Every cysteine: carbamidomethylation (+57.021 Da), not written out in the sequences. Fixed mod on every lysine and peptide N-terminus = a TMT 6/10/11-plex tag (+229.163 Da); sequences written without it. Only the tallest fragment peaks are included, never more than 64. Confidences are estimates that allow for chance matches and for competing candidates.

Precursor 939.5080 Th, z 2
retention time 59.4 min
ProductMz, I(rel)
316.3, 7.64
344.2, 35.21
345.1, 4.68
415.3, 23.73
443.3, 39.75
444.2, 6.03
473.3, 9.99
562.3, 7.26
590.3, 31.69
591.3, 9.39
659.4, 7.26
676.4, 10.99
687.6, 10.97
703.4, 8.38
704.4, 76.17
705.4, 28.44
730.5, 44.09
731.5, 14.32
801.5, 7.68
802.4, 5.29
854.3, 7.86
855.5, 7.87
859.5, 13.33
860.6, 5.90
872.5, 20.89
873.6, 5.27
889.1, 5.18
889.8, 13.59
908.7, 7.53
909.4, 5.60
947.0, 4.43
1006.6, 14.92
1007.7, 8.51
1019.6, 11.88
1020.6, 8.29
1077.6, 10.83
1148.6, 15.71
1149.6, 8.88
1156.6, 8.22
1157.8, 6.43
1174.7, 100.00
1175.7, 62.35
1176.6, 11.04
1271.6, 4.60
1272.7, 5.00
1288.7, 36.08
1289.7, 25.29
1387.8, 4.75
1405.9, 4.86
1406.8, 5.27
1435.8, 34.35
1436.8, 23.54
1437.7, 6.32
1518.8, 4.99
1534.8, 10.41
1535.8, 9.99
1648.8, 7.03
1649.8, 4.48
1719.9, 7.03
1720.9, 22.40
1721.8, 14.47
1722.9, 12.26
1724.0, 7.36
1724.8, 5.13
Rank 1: NVFNPAFEGTVIQGR
P(correct): 0.99
Mods: only the fixed ones
Elemental formula: C82[13C]4H133N22[15N]O24
Calculated mass: 1876.9998 Da
Precursor error: +0.9 ppm
Share of listed intensity explained: 79%
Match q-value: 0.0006
Taxon: Pelagomonas calceolata
Neutral mass: 1877.001 Da
Annotation: 316.3 [a1] | 344.2 [b1] | 415.3 [a2] | 443.3 [b2] | 444.2 [b2 isotope] | 473.3 [y4] | 562.3 [a3] | 590.3 [b3] | 591.3 [b3 isotope] | 676.4 [a4] | 704.4 [b4] | 705.4 [b4 isotope] | 730.5 [y7] | 731.5 [y7 isotope] | 801.5 [b5] | 855.5 [b6-NH3] | 859.5 [y8] | 860.6 [y8 isotope] | 872.5 [b6] | 873.6 [b6 isotope] | 1006.6 [y9] | 1007.7 [y9 isotope] | 1019.6 [b7] | 1020.6 [b7 isotope] | 1077.6 [y10] | 1148.6 [b8] | 1149.6 [b8 isotope] | 1156.6 [y11-H2O] | 1157.8 [y11-H2O isotope] | 1174.7 [y11] | 1175.7 [y11 isotope] | 1271.6 [y12-NH3] | 1288.7 [y12] | 1387.8 [b11-H2O] | 1405.9 [b11] | 1406.8 [b11 isotope] | 1435.8 [y13] | 1436.8 [y13 isotope] | 1518.8 [b12] | 1534.8 [y14] | 1535.8 [y14 isotope]

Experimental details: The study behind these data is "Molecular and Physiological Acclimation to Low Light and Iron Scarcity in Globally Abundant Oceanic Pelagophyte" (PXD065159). The sample originates from Pelagomonas calceolata. The sample: strain: CCMP1756; material: cells; medium: Aquil synthetic seawater; mixed conditions: iron replete, deplete and resupply at high and low light, day and night, plus pooled reference; fraction: 4. Cleavage enzyme: trypsin. Which instrument and fragmentation? LTQ Orbitrap Velos and CID. Fragment tolerance: 0.5 m/z.